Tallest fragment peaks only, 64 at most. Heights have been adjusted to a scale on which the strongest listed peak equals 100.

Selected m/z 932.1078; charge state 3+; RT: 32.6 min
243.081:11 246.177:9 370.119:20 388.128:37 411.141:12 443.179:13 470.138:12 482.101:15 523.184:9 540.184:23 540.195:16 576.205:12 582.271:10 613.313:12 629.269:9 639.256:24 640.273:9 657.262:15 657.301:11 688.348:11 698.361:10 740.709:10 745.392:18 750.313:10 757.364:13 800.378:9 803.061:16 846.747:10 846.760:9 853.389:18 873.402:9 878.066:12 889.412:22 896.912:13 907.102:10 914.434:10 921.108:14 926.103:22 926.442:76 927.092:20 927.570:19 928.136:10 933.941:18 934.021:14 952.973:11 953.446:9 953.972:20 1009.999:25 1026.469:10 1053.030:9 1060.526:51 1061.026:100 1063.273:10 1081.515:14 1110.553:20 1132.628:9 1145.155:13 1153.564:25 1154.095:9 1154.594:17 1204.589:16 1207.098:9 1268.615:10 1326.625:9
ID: EEETSVTILDSSEEDKEKEEVAAVK
Conf.: probable, 90%
Monoisotopic mass: 2793.3291 Da | Precursor error: -9.9 ppm | Share of listed intensity explained: 45% | Bonds covered: 10 of 24 | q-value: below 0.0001 | Stretches of unproven order: L9-K16, E17-K18, E19-A23, V24-K25
Matched peaks:
ion	m/z
y(2)	246.177
y(7)	745.392
y(17) 2+	953.446
y(18) 2+	1009.999
y(19) 2+	1060.526
y(21) 2+	1153.564
y(22) 3+	803.061
y(23) 2+	1268.615
b(3)	388.128
b(5)	576.205
b(8)	889.412
b(16) 2+	896.912
b(3)-H2O	370.119
b(6)-H2O	657.262
precursor-H2O 3+	926.103
precursor-NH3 3+	926.442
y(19) 2+ iso1	1061.026

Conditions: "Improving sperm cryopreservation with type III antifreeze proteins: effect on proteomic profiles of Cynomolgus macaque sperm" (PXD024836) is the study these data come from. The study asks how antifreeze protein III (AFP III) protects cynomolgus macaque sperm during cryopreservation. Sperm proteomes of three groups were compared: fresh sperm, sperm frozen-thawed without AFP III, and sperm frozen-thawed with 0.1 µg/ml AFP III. Experimental condition: organism: Macaca fascicularis; material: sperm. The digestion used trypsin. Instrument: timsTOF Pro.